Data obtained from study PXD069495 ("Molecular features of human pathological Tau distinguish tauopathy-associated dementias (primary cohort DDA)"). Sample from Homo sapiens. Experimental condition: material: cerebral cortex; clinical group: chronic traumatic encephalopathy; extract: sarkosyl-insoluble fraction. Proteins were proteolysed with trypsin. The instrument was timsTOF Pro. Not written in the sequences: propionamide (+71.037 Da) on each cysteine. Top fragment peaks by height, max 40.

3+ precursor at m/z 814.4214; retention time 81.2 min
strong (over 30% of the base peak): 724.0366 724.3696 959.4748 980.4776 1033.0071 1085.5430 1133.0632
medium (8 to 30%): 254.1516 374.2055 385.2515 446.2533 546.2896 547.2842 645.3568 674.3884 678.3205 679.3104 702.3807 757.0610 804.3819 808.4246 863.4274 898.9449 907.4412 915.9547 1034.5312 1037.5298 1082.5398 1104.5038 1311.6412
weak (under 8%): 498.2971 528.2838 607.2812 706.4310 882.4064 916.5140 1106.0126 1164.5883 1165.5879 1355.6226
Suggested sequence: ATVPIYATGVLTCYIQEEDRK
Confidence: high
Modified residues: only the fixed ones; Mass error: +4.7 ppm; Backbone bonds with an ion: 7 of 20; Protein: RAB11-binding protein RELCH (RELCH, Q9P260); Protein positions: 905-925; Measured neutral mass: 2440.242 Da
Annotation: 254.1516 = b3-18; 374.2055 = internal PIY; 546.2896 = internal PIYAT; 547.2842 = y4; 645.3568 = b6; 678.3205 = y10^2; 724.0366 = y18^3; 724.3696 = y18^3 iso1; 804.3819 = y6; 863.4274 = y14^2; 898.9449 = y15^2; 980.4776 = y16^2; 1085.5430 = y18^2; 1355.6226 = y10